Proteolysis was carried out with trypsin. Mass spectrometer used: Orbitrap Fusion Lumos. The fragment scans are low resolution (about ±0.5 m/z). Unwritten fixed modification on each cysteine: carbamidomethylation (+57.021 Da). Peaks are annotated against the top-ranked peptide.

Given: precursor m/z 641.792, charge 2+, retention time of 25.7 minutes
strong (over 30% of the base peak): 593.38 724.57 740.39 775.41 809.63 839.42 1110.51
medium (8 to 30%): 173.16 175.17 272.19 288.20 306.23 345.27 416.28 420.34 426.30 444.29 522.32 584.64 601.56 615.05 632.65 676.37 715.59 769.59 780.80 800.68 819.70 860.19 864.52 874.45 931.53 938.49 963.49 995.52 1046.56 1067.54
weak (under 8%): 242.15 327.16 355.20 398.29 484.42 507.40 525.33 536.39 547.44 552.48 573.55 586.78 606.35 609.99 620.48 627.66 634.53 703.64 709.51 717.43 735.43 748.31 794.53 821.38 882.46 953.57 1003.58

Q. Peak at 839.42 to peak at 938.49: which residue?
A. For a gap of 99.07, the match is valine (V), with residue mass 99.07.

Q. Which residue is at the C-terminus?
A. The residue is arginine (R).

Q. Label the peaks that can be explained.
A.
175.17: y1
306.23: y2
522.32: y4
593.38: y5
740.39: y6
839.42: y7
420.34: y7 2+
938.49: y8
995.52: y9
1110.51: y10
173.16: b2
288.20: b3
345.27: b4
444.29: b5
821.38: y7-H2O
327.16: b4-H2O
426.30: b5-H2O
525.33: b6-H2O
416.28: a5

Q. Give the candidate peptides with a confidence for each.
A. TADGVVM[+15.9949]ATDMR
Confidence: confident

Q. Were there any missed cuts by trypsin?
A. There are none.

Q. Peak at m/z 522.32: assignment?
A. The signal at m/z 522.32 corresponds to y4, namely the last 4 residues (TDMR), charge 1+.

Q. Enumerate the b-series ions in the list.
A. b2, b3, b4 and b5.

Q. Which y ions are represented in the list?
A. y1, y2, y4, y5, y6, y7, y8, y9 and y10.